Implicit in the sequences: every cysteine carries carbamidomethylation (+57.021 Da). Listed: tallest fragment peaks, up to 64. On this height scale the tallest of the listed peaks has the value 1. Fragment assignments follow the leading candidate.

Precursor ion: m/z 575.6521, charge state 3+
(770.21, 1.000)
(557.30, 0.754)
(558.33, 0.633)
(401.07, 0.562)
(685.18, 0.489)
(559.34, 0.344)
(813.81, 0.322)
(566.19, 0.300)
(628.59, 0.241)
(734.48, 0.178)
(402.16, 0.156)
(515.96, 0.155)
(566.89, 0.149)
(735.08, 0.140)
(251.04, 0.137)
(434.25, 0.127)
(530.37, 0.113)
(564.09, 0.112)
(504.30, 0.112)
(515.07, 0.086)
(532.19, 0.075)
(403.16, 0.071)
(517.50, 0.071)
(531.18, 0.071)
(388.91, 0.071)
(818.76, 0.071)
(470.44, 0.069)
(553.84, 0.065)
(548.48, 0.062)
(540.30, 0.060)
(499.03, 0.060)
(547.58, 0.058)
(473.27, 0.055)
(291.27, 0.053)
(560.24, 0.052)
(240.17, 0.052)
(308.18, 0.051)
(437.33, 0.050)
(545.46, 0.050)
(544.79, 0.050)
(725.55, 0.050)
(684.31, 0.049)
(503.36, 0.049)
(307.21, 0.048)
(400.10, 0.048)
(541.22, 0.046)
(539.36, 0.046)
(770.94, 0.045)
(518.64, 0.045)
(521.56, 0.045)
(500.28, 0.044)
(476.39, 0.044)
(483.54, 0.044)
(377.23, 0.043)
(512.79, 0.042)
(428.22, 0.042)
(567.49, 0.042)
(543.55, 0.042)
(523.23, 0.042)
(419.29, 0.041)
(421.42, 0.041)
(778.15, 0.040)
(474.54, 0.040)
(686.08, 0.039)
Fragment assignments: 504.30 = y4 | 628.59 = y11++ | 685.18 = y12++ | 734.48 = y13++ | 770.21 = y14++ | 813.81 = y15++ | 470.44 = b5 | 684.31 = b7
Match: VSAVLDVSVHTLLDEK [99%]
Explained intensity: 29%; Bond coverage: 7 of 15; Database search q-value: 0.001; Stretches of unproven order: D6-V7, S8-L12, L13-K16

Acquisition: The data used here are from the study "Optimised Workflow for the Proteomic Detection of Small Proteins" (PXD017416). Species sampled: Bacillus subtilis subsp. subtilis str. 168. Sample details: strain: 168 trp+; material: cells (intracellular proteins); extract: Lys-C digest; method: LTQ Orbitrap Elite, CID. Method used for fragmentation: CID. Fragment tolerance: 0.5 m/z.